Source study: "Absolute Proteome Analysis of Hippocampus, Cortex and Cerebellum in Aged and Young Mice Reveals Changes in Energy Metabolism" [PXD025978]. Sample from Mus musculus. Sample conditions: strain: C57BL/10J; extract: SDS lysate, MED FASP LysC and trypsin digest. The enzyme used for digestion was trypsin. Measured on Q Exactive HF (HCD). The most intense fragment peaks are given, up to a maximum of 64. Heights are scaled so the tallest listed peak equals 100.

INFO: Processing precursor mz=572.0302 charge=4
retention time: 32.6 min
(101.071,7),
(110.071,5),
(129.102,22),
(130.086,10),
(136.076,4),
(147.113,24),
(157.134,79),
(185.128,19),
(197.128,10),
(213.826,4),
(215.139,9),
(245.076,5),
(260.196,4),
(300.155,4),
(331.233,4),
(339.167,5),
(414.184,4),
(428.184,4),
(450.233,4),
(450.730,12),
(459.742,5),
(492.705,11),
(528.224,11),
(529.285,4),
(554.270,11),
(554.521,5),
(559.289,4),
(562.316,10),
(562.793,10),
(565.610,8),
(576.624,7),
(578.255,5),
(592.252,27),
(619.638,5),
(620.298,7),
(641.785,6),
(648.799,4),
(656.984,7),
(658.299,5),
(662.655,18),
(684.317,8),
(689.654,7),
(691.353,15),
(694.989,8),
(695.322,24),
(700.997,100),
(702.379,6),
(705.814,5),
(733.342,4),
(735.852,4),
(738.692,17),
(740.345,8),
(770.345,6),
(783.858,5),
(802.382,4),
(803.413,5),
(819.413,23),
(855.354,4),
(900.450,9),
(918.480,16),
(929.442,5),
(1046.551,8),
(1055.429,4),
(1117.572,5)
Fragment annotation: 147.113 = y1 +K, 562.316 = y4 +MRQ, 691.353 = y5 +E, 819.413 = y6 +Q, 918.480 = y7 +V, 459.742 = y7 2+, 1046.551 = y8 +Q, 1117.572 = y9 +A, 559.289 = y9 2+, 735.852 = y12 2+ +SHE, 576.624 = y14 3+ +TR, 619.638 = y15 3+ +E, 662.655 = y16 3+ +E, 700.997 = y17 3+ +D, 738.692 = y18 3+ +L, 554.270 = y18 4+, 185.128 = b2 +AL, 300.155 = b3 +D, 684.317 = b12 2+, 129.102 = y1-H2O, 130.086 = y1-NH3, 802.382 = y6-NH3, 157.134 = a2, 245.076 = internal-DE, 101.071 = immonium Q, 110.071 = immonium H, 554.521 = y18 4+ 13C
Best candidate: ALDEETRSHEAQVQEMRQK, probability 0.99
Mods: none
Formula: C92H153N31O35S
Monoisotopic mass: 2284.0866 Da
Mass error: +2.2 ppm
Matched intensity: 62%
Bond coverage: 13 of 18
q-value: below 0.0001
Measured neutral mass: 2284.092 Da
Order taken from the database: T6-R7, S8-E10, M16-Q18